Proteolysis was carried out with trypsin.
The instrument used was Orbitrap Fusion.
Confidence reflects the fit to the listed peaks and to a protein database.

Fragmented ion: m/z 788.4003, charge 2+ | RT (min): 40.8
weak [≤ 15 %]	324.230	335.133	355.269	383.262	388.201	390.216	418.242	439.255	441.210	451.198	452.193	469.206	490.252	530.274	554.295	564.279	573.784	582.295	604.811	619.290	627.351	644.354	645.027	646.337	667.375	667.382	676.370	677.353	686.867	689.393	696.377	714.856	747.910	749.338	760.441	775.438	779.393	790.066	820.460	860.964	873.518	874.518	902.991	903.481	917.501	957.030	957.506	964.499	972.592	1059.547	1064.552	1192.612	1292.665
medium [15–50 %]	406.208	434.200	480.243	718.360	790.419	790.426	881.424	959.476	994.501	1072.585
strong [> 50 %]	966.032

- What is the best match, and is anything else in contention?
  FGYTILYVEDVEK (99%)

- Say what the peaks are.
  490.252 y4+
619.290 y5+
718.360 y6+
881.424 y7+
441.210 y7++
994.501 y8+
554.295 y9++
714.856 y12++
469.206 b4+
582.295 b5+
957.506 b8+
451.198 b4-H2O+
564.279 b5-H2O+
677.353 b6-H2O+
779.393 precursor-H2O++

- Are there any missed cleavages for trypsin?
  Missed sites: 0.

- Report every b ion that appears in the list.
  b4, b5 and b8.

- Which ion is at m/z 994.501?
  m/z 994.501 is assigned as y8+, that is, the last 8 residues (LYVEDVEK), charge 1+.

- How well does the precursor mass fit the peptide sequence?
  The deviation from the calculated m/z of 788.4007 is -0.5 ppm.